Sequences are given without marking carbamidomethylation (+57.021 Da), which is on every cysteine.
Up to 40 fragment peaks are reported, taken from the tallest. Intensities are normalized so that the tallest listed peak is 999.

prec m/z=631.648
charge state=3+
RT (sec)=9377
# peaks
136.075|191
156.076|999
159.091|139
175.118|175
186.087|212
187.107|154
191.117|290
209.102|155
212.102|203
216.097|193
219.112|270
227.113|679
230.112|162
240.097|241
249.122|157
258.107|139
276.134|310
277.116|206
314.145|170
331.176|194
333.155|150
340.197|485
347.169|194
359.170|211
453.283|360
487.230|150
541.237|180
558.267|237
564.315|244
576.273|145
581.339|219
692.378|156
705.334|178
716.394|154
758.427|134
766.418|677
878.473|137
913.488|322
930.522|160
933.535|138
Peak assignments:
- 156.076: y1+
- 227.113: y2+
- 340.197: y3+
- 453.283: y4+
- 581.339: y5+
- 766.418: y7+
- 913.488: y8+
- 230.112: b3+
- 576.273: b6+
- 209.102: y2-H2O+
- 564.315: y5-NH3+
- 212.102: b3-H2O+
- 359.170: b4-H2O+
- 487.230: b5-H2O+
- 558.267: b6-H2O+
- 705.334: b7-H2O+
- 186.087: GQ internal
- 191.117: AF-CO internal
- 219.112: AF internal
- 240.097: EQ-H2O internal
- 249.122: TF internal
- 258.107: EQ internal
- 276.134: FQ internal
- 277.116: FE internal
- 314.145: GQQ internal
- 333.155: QFG internal
- 347.169: FQA internal
Best match: AGTFQAFEQFGQQLLAH
Conf.: high, 99%
Modified residues: none
Monoisotopic mass: 1891.9217 Da
Matched intensity: 79%
Bond coverage: 9 of 16
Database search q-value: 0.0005
Organism: Mus musculus
Observed mass: 1891.922 Da
Residues the ladder does not order: A1-T3, F4-A6, F7-Q9, G11-Q12

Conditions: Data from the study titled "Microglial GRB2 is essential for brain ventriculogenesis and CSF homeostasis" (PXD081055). The biological source of the sample is Mus musculus. The protease used was trypsin. Spectra were acquired by HCD fragmentation; the instrument was Q Exactive Plus.